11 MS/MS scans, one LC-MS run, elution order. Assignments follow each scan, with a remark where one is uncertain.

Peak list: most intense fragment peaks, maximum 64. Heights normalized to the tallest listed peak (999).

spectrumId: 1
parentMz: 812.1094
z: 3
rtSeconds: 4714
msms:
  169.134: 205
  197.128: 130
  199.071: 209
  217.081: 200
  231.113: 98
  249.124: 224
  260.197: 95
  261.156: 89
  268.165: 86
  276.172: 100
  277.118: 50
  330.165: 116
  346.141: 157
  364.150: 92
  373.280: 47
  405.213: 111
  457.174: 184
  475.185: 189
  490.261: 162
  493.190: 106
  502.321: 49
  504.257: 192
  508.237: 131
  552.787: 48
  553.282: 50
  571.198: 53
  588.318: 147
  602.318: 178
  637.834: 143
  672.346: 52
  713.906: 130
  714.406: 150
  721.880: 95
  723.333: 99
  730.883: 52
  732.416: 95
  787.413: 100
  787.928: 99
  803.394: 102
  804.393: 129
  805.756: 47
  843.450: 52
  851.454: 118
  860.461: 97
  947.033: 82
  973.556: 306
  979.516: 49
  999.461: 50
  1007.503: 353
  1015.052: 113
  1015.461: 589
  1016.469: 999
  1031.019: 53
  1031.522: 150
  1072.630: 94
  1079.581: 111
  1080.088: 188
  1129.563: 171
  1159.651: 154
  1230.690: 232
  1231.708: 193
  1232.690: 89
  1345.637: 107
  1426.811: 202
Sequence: FKEHINTHPVASVLQTEELLK isolated at M+1 [0.99]
Cleavages seen: 13 of 20
Order taken from the database: F1-K2, H4-H8, T16-E17, L20-K21
Fragment matches: 1007.503 b8+ | 973.556 y8+ | 1230.690 y11+ | 1426.811 y13+ | 504.257 b8++ | 1080.088 y19++ 13C | 602.318 b10++ | 1159.651 y10+ | 714.406 y6-H2O+ | 1031.522 b18++ 13C | 637.834 b11++ | 713.906 y13++ | 851.454 b15++ | 1015.052 y18++ | 405.213 b3+ | 1079.581 y19++ | 787.413 b14++ | 276.172 b2+ | 860.461 y7+ | 732.416 y6+ | 260.197 y2+ | 721.880 b13-H2O++ | 1072.630 y9+ | 268.165 PVA internal | 1031.019 b18++ | 672.346 b12-H2O++ | 730.883 b13++ | 843.450 y7-NH3+ | 502.321 y4+ | 552.787 b9++ | 373.280 y3+

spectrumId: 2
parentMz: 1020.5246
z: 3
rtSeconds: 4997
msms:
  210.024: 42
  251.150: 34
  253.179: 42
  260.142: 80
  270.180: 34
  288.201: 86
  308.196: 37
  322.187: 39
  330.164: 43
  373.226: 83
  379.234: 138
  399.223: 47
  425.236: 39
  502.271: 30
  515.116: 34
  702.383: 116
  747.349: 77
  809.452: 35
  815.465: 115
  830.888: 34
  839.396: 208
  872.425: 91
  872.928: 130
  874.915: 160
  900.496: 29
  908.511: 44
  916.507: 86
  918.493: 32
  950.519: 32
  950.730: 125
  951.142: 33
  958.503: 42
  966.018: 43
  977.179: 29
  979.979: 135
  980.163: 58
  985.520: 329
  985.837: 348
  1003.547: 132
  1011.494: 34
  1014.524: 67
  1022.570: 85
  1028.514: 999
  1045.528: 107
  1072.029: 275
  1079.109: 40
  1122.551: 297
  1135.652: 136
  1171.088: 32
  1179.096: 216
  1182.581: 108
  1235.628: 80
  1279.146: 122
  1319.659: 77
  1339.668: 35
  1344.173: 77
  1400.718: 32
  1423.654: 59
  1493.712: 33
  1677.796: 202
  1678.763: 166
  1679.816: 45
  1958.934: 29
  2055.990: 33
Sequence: MKLESLLTSPPIAPSSSHHSANVQEELR isolated at M+1 [0.99]
Cleavages seen: 17 of 27
Order taken from the database: M1-K2, P11-I12, P14-S15, A21-E26, L27-R28
Fragment matches: 1028.514 y19++ | 985.520 b9-H2O+ | 1122.551 y21++ | 1072.029 y20++ | 1179.096 y22++ | 839.396 y15++ | 1677.796 y15+ | 874.915 y16++ | 379.234 PPIA internal | 979.979 y18++ | 1003.547 b9+ | 1279.146 y24++ | 702.383 b6+ | 815.465 b7+ | 1182.581 y10+ | 1045.528 y9+ | 916.507 b8+ | 288.201 y2+ | 373.226 b3+ | 1235.628 y23++ | 260.142 b2+ | 747.349 y13++ | 1319.659 y11+ | 1014.524 p-NH3+++ | 399.223 LTSP internal | 330.164 LES internal | 958.503 y8+ | 308.196 PPI internal | 830.888 y15-NH3++ | 2055.990 y19+ | 1493.712 y13+ | 502.271 b4+ | 1958.934 y18+

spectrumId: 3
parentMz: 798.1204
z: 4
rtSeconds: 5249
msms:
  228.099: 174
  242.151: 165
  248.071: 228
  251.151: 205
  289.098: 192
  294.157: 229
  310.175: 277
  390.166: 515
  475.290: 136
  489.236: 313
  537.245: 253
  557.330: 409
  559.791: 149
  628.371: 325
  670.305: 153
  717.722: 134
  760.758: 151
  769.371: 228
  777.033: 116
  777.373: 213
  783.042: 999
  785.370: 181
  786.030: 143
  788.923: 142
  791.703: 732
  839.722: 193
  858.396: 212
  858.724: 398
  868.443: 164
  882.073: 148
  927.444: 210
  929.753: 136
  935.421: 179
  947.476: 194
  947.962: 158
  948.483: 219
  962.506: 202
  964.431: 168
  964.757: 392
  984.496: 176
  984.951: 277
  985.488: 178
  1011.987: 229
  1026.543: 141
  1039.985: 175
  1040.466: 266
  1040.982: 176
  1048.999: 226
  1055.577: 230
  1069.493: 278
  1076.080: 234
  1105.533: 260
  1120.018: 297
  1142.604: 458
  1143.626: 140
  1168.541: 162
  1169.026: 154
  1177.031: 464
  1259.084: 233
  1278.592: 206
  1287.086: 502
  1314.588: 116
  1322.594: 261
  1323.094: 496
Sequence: ALLSC(cam)AGYNTDEYNTNREEHEFVNLTK isolated at M+1 [0.90]
Cleavages seen: 10 of 26
Order taken from the database: A1-L3, G7-Y8, Y13-V23, N24-K27
Fragment matches: 1287.086 y21++ | 1323.094 y22++ 13C | 1177.031 y19++ | 557.330 y5-NH3+ | 858.724 y21+++ 13C | 1120.018 y18++ | 1069.493 y17++ | 1322.594 y22++ | 1011.987 y16++ | 858.396 y21+++ | 1278.592 y21-NH3++ | 947.476 y15++ | 289.098 C(cam)AG internal | 935.421 y23+++ | 964.431 y24+++ | 1168.541 y19-NH3++ | 882.073 y22+++ | 475.290 y4+

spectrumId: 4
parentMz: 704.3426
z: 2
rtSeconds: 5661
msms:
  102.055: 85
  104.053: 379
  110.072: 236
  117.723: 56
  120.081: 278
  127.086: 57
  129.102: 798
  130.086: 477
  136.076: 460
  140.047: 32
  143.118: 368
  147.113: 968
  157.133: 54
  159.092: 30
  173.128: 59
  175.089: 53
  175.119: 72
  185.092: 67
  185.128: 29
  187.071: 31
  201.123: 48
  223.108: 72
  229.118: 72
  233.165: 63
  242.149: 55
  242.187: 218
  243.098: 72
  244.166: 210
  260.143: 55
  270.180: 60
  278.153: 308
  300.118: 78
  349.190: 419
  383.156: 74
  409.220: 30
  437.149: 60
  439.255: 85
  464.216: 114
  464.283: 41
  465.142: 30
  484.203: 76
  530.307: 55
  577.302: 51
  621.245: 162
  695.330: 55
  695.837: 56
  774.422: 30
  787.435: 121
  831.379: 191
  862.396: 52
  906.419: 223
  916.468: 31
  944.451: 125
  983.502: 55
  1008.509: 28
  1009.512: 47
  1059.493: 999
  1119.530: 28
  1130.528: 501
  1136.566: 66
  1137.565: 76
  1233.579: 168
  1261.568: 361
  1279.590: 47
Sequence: C(pyrocam)TGYRPILDAMK [0.70]
Fragment matches: 1059.493 b9+ | 147.113 y1+ | 129.102 y1-H2O+ | 1130.528 b10+ | 130.086 y1-NH3+ | 136.076 Y immonium | 349.190 y3+ | 104.053 M immonium | 1261.568 b11+ | 278.153 y2+ | 831.379 b7+ | 1233.579 a11+ | 621.245 b5+ | 787.435 y7+ | 464.216 y4+ | 439.255 PILD internal | 229.118 LD internal | 437.149 a4+ | 695.837 p-H2O++ 13C | 695.330 p-H2O++ | 530.307 YRPI internal | 260.143 y2-H2O+ | 577.302 y5+ | 201.123 LD-CO internal | 187.071 DA internal | 465.142 b4+

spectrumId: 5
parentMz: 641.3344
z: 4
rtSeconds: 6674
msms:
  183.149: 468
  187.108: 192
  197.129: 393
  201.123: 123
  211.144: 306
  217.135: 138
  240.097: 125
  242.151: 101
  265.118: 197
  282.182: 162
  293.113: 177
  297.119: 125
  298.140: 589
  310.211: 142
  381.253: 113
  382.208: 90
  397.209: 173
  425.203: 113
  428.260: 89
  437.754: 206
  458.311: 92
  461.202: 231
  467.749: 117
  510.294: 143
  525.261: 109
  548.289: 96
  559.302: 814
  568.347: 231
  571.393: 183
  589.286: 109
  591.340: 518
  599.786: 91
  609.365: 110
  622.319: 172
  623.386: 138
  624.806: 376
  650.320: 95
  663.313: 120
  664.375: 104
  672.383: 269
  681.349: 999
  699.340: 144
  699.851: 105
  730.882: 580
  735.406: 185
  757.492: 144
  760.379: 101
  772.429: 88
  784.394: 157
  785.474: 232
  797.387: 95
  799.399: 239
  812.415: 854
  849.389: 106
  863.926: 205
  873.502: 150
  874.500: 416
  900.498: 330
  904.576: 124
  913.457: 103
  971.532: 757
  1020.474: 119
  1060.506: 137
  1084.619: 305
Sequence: LPPVEQAVESLVTHGVNHEVYDK isolated at M+2 [0.90]
Cleavages seen: 8 of 22
Order taken from the database: L1-P2, P3-Q6, S10-L11, V12-H14, G15-V20, Y21-K23
Fragment matches: 183.149 a2+ | 211.144 b2+ | 799.399 y14++ | 863.926 y15++ | 735.406 b7+ | 699.340 y12++ | 1060.506 y9+ | 425.203 y3+ | 664.375 b6+ | 913.457 y16++

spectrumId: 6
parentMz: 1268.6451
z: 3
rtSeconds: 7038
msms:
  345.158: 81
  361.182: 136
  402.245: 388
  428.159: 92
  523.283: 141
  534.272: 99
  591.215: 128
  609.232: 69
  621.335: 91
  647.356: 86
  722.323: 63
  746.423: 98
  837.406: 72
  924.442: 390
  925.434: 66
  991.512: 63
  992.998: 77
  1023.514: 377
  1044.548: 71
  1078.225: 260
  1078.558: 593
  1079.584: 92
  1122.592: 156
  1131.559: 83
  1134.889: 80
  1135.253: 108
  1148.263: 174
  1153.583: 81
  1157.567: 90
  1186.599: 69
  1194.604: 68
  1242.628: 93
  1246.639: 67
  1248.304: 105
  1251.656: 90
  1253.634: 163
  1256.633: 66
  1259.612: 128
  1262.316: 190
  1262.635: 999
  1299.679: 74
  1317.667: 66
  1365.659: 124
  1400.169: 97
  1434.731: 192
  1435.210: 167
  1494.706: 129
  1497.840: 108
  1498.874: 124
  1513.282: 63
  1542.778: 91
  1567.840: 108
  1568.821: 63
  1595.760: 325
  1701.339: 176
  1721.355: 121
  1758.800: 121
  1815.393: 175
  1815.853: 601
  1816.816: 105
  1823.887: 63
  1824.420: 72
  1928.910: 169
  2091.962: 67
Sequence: MNVPESFLPRNMNANLRMQFLGYHLNIAEVGAR isolated at M+1 [0.55]
Fragment matches: 1262.635 p-NH3+++ | 402.245 y4+ | 1434.731 y25-NH3++ | 1262.316 p-H2O+++ | 1701.339 b29++ | 1721.355 y30-NH3++ | 1079.584 y10+ | 345.158 b3+ | 1153.583 b10-H2O+ | 992.998 b17++ | 1299.679 y12+ | 1044.548 y18++

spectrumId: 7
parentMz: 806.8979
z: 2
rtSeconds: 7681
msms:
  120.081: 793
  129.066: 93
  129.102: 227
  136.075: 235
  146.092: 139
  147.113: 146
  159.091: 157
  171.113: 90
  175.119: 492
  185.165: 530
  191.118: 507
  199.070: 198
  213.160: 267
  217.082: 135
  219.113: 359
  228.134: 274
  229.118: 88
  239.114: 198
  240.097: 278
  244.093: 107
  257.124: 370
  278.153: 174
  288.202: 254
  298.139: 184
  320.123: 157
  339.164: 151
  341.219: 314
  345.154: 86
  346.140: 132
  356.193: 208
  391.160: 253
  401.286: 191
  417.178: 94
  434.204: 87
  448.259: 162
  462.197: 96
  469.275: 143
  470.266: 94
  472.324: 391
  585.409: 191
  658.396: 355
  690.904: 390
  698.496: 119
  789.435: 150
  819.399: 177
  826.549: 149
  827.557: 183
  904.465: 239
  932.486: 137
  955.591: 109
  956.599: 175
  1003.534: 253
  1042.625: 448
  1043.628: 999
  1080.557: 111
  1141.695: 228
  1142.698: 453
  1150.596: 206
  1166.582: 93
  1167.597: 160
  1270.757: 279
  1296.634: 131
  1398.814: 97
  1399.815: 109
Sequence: ESVESFIEEC(cam)IIR isolated at M+2 [0.99]
Cleavages seen: 7 of 12
Order taken from the database: E1-S2, V3-E4, S5-F6, E8-C10
Fragment matches: 120.081 F immonium | 175.119 y1+ | 288.202 y2+ | 199.070 b2-H2O+ | 401.286 y3+ | 298.139 b3-H2O+ | 819.399 y6+ | 932.486 y7+ | 217.082 b2+ | 1166.582 y9+

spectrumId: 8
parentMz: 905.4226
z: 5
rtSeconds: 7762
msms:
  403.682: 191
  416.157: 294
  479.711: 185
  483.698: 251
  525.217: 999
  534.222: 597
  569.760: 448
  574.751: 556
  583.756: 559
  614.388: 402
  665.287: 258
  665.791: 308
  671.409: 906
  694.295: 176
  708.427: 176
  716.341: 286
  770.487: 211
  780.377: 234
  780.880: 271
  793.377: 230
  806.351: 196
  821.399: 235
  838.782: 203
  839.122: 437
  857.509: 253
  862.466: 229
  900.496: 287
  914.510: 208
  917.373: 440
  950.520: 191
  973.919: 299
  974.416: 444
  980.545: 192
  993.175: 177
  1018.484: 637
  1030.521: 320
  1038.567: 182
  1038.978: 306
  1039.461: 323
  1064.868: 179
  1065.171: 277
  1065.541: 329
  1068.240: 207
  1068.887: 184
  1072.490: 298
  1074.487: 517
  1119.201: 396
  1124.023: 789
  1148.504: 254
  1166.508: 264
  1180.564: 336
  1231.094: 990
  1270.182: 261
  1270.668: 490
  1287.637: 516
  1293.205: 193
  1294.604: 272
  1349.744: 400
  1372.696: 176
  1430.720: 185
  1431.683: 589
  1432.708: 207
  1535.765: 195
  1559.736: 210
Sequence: DHYPHGVC(cam)TVYGSSTDGLITIVAC(cam)LEDHKFEPQNFWNGR isolated at M+3 [0.90]
Cleavages seen: 18 of 38
Order taken from the database: D1-Y3, P4-V7, G12-D16, C24-D27, H28-K29, F30-E31, P32-Q33, N34-R39
Fragment matches: 525.217 b9-H2O++ | 1231.094 y20++ | 1124.023 y18++ | 1018.484 y8+ | 534.222 b9++ | 583.756 b10++ | 574.751 b10-H2O++ | 1074.487 y17++ | 1287.637 y21++ | 974.416 b18++ 13C | 917.373 b17++ | 1180.564 y19++ | 665.791 b11++ 13C | 1038.978 y16++ | 973.919 b18++ | 416.157 b3+ | 1294.604 y10+ | 780.880 y12++ 13C | 1166.508 b10+ | 665.287 b11++ | 1148.504 b10-H2O+ | 483.698 b8++ | 780.377 y12++ | 793.377 y6+ | 1559.736 y12+ | 806.351 b7+ | 403.682 b7++ | 1372.696 y23++

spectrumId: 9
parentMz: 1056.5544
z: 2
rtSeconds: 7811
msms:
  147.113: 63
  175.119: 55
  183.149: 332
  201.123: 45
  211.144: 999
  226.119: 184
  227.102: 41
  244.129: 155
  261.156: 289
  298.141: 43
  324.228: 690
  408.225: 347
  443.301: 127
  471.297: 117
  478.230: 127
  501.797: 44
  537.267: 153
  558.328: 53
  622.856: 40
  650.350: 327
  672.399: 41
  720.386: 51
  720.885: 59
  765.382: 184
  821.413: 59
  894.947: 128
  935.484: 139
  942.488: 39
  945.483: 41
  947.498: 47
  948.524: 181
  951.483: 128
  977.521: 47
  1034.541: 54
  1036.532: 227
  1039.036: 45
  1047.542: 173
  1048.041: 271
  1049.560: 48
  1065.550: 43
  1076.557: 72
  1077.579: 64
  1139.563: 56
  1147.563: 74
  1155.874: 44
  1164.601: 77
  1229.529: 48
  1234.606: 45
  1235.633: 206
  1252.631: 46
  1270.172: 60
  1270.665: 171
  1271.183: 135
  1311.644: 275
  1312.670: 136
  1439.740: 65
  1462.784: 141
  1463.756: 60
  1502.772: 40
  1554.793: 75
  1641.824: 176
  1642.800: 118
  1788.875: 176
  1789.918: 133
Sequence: (+26)-LAIFSDKFQTGLDLEFNK [0.90]
Cleavages seen: 15 of 17
Order taken from the database: L1-A2, G11-L12
Fragment matches: 211.144 b2+ | 324.228 b3+ | 408.225 y3+ | 183.149 a2+ | 650.350 y5+ | 261.156 y2+ | 1311.644 y11+ | 1048.041 p-NH3++ | 1036.532 y9+ | 765.382 y6+ | 948.524 b8+ | 1788.875 y15+ | 1641.824 y14+ | 1047.542 p-H2O++ | 244.129 y2-NH3+ | 537.267 y4+ | 1462.784 b13+ | 935.484 y8+ | 894.947 y15++ | 951.483 y16++ | 443.301 a4+ | 478.230 FSDK internal | 471.297 b4+ | 1164.601 y10+ | 1554.793 y13+ | 1147.563 y10-NH3+ | 1439.740 y12+ | 147.113 y1+ | 821.413 y14++ | 720.885 y12++ 13C | 558.328 b5+ | 720.386 y12++ | 942.488 y16-H2O++

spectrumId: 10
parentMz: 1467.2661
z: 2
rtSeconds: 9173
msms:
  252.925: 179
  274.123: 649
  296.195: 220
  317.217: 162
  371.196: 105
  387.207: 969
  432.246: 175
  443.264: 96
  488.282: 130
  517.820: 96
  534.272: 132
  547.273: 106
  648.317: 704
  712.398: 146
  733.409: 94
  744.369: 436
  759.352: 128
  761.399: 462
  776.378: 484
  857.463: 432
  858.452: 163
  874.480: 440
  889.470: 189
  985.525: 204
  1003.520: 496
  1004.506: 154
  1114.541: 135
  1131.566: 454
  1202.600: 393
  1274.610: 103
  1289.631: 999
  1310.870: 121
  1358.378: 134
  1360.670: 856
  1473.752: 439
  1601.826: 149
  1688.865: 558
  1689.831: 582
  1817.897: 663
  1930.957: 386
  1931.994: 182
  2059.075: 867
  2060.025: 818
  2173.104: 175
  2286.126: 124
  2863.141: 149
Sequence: LC(cam)LLFNIGALESQIASAQNLQTDDGLK isolated at M+1 [0.98]
Cleavages seen: 21 of 26
Order taken from the database: L1-C2, L4-F5, G8-A9, G25-K27
Fragment matches: 1289.631 y12+ | 387.207 b3+ | 1360.670 y13+ | 648.317 y6+ | 1817.897 y17+ | 274.123 b2+ | 1688.865 y16+ | 1003.520 y9+ | 776.378 y7+ | 761.399 b6+ | 1131.566 y10+ | 874.480 b7+ | 1473.752 y14+ | 744.369 b6-NH3+ | 857.463 b7-NH3+ | 1202.600 y11+ | 1930.957 y18+ | 985.525 b9-NH3+ | 889.470 y8+ | 432.246 y4+ | 317.217 y3+ | 1601.826 y15+ | 1114.541 y10-NH3+ | 534.272 C(cam)LLF internal | 759.352 y7-NH3+ | 2286.126 y22+ | 547.273 y5+ | 733.409 a6+

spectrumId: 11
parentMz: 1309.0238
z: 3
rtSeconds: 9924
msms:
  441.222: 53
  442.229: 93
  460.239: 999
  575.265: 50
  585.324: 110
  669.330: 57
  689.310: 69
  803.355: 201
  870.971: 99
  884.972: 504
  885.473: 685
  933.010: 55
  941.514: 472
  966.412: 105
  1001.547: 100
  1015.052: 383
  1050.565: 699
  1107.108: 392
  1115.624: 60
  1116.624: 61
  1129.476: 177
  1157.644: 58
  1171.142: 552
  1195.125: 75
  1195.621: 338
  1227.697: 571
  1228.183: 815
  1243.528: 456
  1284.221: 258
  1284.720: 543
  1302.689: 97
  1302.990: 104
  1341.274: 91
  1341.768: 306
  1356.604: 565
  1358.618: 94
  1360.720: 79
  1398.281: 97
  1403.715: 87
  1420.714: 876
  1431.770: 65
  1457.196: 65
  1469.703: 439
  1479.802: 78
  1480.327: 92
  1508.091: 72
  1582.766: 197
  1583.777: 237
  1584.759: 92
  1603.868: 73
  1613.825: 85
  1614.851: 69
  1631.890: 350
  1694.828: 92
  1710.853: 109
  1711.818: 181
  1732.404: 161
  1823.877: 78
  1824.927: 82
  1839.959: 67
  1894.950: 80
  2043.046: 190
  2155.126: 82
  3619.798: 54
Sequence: TLEAGLIPFRDFASLHLFALQLLINYYNNDPDTK isolated at M+2 [0.98]
Cleavages seen: 19 of 33
Order taken from the database: T1-L6, I7-F12, S14-L15, P31-K34
Fragment matches: 460.239 y4+ | 1050.565 b19++ | 885.473 b16++ 13C | 1227.697 b22++ | 1356.604 y11+ | 1171.142 b21++ | 1284.720 b23++ 13C | 884.972 b16++ | 941.514 b17++ | 1243.528 y10+ | 1469.703 y12+ | 1107.108 b20++ | 1015.052 b18++ | 1631.890 b15+ | 1284.221 b23++ | 1583.777 y13+ 13C | 803.355 y7+ | 1582.766 y13+ | 1129.476 y9+ | 1732.404 b30++ | 585.324 b6+ | 1710.853 y14+ | 966.412 y8+ | 1302.689 p-NH3+++ | 442.229 y4-H2O+ | 2155.126 y18+ | 1894.950 y16+ | 1360.720 b12+ | 689.310 y6+ | 1614.851 b15-NH3+ | 1431.770 b13+ | 933.010 b17-NH3++ | 575.265 y5+

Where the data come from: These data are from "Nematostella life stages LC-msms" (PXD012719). Sample from Nematostella vectensis. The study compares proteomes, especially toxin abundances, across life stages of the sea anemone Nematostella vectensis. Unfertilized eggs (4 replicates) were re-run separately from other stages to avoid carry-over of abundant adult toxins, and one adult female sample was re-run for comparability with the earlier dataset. The peptides result from digestion with trypsin. Instrument: Q Exactive; fragmentation: HCD.